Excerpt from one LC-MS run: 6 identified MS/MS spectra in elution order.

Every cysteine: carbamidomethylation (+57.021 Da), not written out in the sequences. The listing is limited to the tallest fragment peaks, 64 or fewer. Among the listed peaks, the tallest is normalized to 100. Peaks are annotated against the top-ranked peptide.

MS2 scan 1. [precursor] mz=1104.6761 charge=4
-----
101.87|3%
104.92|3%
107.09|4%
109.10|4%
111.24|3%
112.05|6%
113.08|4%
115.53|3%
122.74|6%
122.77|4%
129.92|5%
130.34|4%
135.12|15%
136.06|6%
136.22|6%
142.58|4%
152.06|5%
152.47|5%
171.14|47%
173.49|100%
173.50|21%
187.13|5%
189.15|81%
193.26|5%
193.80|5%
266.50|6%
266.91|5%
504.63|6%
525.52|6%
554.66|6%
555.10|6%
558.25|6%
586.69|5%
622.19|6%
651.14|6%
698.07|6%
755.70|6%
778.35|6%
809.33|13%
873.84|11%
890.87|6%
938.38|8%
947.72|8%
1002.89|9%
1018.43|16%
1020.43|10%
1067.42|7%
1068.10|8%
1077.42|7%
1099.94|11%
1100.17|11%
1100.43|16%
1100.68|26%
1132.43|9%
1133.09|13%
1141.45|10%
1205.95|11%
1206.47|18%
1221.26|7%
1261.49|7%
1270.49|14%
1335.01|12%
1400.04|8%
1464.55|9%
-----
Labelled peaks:
1141.45  y18^2+
1205.95  y19^2+
1270.49  y20^2+
1335.01  y21^2+
1133.09  y27^3+
1018.43  b10
558.25  b11^2+
809.33  b15^2+
873.84  b16^2+
938.38  b17^2+
1002.89  b18^2+
1067.42  b19^2+
1400.04  b24^2+
1464.55  b25^2+
1132.43  y18-H2O^2+
1261.49  y20-H2O^2+
1099.94  precursor-H2O^4+
1100.17  precursor-NH3^4+
1100.43  precursor-NH3^4+ iso1
1100.68  precursor-NH3^4+ iso2
Call: SAAGSEKEEEPEDEEEEEEEEEYDEEEEEEDDDRPPK at M+1
Assignment confidence: 0.90
Close rivals: nothing close
Observed mass: 4414.675 Da (M+1 peak)
Residues the ladder does not order: S1-E10, E12-E15, E20-D24, E26-K37

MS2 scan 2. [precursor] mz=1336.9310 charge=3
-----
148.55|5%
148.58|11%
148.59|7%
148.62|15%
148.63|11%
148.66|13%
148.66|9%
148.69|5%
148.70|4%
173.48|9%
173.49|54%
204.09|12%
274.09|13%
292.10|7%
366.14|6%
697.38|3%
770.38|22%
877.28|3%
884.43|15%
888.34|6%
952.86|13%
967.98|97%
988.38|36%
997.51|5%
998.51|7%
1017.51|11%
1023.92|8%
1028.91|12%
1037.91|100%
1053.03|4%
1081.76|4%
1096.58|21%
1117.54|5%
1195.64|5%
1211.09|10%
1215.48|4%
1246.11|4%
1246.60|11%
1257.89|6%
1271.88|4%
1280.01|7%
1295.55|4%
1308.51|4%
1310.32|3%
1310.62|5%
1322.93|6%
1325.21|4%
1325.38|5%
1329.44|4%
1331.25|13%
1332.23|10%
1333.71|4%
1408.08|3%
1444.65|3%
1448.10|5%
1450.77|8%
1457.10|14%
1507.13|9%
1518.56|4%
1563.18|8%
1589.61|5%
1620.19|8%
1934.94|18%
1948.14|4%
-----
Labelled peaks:
770.38  y7
884.43  y8
997.51  y9
1096.58  y10
1195.64  y11
697.38  y13^2+
1450.77  y14
1934.94  y18
967.98  y18^2+
1017.51  y19^2+
1053.03  y20^2+
1117.54  y21^2+
1246.11  y24^2+
1310.62  y25^2+
1518.56  b12
1589.61  b13
888.34  b15^2+
952.86  b16^2+
988.38  b17^2+
1037.91  b18^2+
1215.48  b21^2+
1280.01  b22^2+
1308.51  b23^2+
1457.10  b26^2+
1563.18  b28^2+
1620.19  b29^2+
1028.91  b18-H2O^2+
1448.10  b26-H2O^2+
1331.25  precursor-NH3^3+
1246.60  y24^2+ iso1
Call: REEEEEEEEEAEAGEEAVPEEEGPTVVLNPHPSLGY
Assignment confidence: 0.90
Close rivals: nothing close
Observed mass: 4007.771 Da
Residues the ladder does not order: R1-A11, G14-E15, P19-E21, P24-T25, P30-Y36

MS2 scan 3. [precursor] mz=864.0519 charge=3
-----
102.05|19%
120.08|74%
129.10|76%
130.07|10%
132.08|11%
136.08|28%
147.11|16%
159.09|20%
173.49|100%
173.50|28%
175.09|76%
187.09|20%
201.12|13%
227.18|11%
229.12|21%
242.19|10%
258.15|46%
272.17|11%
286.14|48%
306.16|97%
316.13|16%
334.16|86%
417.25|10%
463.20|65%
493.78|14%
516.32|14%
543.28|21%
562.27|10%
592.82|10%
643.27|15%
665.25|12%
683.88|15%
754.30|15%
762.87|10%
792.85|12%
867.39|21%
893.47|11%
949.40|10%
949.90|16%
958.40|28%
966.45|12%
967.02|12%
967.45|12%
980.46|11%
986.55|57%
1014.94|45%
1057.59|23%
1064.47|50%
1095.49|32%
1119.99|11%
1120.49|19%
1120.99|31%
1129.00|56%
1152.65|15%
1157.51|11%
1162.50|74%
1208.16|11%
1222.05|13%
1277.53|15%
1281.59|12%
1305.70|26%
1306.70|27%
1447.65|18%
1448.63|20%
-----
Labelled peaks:
643.27  y6
1162.50  y11
1277.53  y12
1447.65  y14
792.85  y15^2+
958.40  y18^2+
1014.94  y19^2+
1064.47  y20^2+
1222.05  y22^2+
334.16  b2
463.20  b3
562.27  b4
1129.00  b20^2+
229.12  y2-H2O
949.40  y18-H2O^2+
1119.99  b20-H2O^2+
306.16  a2
201.12  int(IS)
286.14  int(GID)
316.13  int(WE)
102.05  imm(E)
120.08  imm(F)
136.08  imm(Y)
159.09  imm(W)
949.90  y18-H2O^2+ iso1
1120.49  b20-H2O^2+ iso1
1120.99  b20-H2O^2+ iso2
Call: FWEVISDEHGIDPTGTYHGDSDL
Assignment confidence: 0.99
Close rivals: nothing close
Observed mass: 2589.134 Da
Residues the ladder does not order: S6-E8, G10-I11, P13-Y17, H18-D20, S21-L23

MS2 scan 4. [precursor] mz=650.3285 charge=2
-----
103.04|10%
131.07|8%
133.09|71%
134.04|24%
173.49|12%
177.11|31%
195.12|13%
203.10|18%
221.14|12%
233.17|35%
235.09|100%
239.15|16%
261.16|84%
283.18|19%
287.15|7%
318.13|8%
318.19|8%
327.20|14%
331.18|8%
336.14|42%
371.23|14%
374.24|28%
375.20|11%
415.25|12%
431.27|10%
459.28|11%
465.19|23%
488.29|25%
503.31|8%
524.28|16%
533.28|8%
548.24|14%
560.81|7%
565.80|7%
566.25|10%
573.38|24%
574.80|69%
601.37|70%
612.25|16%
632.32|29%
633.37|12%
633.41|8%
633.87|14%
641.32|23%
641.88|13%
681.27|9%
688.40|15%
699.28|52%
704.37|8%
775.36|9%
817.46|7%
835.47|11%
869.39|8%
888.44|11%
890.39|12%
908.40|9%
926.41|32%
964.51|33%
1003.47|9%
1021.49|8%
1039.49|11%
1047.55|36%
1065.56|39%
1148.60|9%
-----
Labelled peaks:
134.04  y1
235.09  y2
336.14  y3
465.19  y4
612.25  y5
699.28  y6
869.39  y8
926.41  y9
1039.49  y10
261.16  b2
374.24  b3
431.27  b4
488.29  b5
601.37  b6
688.40  b7
835.47  b8
964.51  b9
1065.56  b10
318.13  y3-H2O
681.27  y6-H2O
908.40  y9-H2O
1021.49  y10-H2O
817.46  b8-H2O
1047.55  b10-H2O
1148.60  b11-H2O
233.17  a2
573.38  a6
641.32  precursor-H2O^2+
203.10  int(TT)
375.20  int(FIGG)
Call: LFIGGLSFETTD
Assignment confidence: 0.99
Close rivals: nothing close
Observed mass: 1298.642 Da
Residues the ladder does not order: L1-F2

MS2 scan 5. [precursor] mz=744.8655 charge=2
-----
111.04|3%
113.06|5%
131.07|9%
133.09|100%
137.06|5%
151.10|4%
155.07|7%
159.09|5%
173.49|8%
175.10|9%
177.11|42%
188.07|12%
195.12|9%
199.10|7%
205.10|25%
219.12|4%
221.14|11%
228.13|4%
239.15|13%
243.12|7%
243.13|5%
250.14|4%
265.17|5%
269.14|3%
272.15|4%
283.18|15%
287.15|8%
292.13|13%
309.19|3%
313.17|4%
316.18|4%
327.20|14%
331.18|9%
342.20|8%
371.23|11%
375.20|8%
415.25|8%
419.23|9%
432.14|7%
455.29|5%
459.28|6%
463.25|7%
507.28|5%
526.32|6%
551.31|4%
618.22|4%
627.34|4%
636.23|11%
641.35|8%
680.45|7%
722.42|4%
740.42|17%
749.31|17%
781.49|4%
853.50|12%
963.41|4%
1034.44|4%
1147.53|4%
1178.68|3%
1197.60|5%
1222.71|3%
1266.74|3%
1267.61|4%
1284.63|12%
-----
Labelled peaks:
205.10  y1
292.13  y2
636.23  y5
749.31  y6
963.41  y8
1034.44  y9
1147.53  y10
243.13  b2
342.20  b3
455.29  b4
526.32  b5
641.35  b6
740.42  b7
853.50  b8
1197.60  b11
1284.63  b12
618.22  y5-H2O
722.42  b7-H2O
1267.61  b12-NH3
432.14  int(DNDS)
159.09  imm(W)
Call: EIVLADVIDNDSW
Assignment confidence: 0.98
Close rivals: nothing close
Observed mass: 1487.716 Da
Residues the ladder does not order: E1-I2, D9-D11

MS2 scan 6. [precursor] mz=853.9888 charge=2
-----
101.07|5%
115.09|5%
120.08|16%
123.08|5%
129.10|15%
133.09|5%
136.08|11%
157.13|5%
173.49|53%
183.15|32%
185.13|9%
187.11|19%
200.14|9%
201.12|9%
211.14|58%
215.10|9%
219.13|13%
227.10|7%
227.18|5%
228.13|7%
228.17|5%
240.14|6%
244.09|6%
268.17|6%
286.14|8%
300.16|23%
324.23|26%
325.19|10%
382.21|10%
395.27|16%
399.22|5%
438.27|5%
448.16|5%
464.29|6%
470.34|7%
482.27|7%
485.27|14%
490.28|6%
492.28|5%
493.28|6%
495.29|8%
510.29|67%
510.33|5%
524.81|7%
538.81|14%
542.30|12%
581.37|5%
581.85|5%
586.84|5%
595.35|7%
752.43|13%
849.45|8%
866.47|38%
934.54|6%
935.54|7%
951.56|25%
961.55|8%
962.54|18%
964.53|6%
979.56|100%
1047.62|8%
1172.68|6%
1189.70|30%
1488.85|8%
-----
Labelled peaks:
219.13  y2
485.27  b5
542.30  b6
752.43  b8
866.47  b9
979.56  b10
490.28  b10^2+
538.81  b11^2+
1189.70  b12
595.35  b12^2+
1488.85  b15
201.12  y2-H2O
240.14  b2-H2O
849.45  b9-NH3
961.55  b10-H2O
962.54  b10-NH3
1172.68  b12-NH3
586.84  b12-NH3^2+
951.56  a10
228.13  int(GGL)
244.09  int(EGG)
268.17  int(LGP)
286.14  int(ADV)
300.16  int(LAD)
324.23  int(IPL)
325.19  int(PLN)
382.21  int(GPLN)
395.27  int(PLLA)
399.22  int(LADV)
438.27  int(PLNI)
510.29  int(PLLAD)
Call: KEGGLGPLNIPLLADVT
Assignment confidence: 0.99
Close rivals: nothing close
Observed mass: 1705.963 Da
Residues the ladder does not order: K1-L5, P7-L8, L13-D15, V16-T17

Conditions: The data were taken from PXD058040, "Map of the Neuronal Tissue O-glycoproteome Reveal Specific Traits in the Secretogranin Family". Organism of origin: Homo sapiens. The study maps GalNAc-type O-glycosylation and glycosaminoglycan (GAG) attachment sites on neuronal proteins. These runs analyse GAG-glycopeptides from the secretome of wild-type SH-SY5Y neuroblastoma cells, used to identify GAG attachment sites, for example on Chromogranin A. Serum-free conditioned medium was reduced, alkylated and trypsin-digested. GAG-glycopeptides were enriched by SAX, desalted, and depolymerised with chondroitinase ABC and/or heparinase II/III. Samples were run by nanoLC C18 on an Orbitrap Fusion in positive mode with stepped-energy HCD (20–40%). The protease here was trypsin. Instrument = Orbitrap Fusion; fragmentation = HCD.